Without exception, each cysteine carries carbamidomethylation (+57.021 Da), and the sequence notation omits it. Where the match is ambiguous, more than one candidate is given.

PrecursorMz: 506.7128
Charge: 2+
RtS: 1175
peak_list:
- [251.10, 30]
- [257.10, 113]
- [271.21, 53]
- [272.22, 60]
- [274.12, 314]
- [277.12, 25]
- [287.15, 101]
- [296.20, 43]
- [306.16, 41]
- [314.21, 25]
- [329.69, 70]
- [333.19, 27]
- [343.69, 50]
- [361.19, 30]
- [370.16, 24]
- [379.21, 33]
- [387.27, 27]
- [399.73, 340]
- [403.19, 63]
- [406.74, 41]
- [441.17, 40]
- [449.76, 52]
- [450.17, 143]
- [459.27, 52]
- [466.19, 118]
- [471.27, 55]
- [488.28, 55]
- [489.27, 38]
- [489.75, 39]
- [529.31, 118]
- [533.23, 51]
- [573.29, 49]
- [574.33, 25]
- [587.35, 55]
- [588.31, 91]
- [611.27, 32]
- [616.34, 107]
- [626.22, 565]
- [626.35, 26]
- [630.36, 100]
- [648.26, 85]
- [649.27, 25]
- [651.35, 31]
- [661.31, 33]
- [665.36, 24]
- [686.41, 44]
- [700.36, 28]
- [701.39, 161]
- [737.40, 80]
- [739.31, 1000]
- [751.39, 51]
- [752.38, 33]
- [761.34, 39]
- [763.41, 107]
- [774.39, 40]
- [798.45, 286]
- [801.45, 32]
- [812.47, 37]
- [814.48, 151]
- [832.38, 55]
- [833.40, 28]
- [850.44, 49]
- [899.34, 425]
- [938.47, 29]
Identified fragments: 306.16 y2 +MR, 466.19 y3 +C, 626.22 y4 +C, 739.31 y5 +L, 370.16 y5^2, 899.34 y6 +C, 450.17 y6^2, 274.12 b2 +LC
Putative IDs:
1. LCLCCMR: very strong
Calculated monoisotopic mass: 1011.4122 Da; Error: -1.2 ppm; Backbone bonds with an ion: 5 of 6; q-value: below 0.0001; Species: Myxococcus xanthus; Neutral mass: 1011.411 Da; Order taken from the database: M6-R7

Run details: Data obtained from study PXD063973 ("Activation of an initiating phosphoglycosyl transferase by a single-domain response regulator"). The specimen is from Myxococcus xanthus DK 1622. Sample details: strain: DK1622 background; material: cells. Digestion of the proteins employed trypsin. Instrument: Orbitrap Exploris 480, HCD.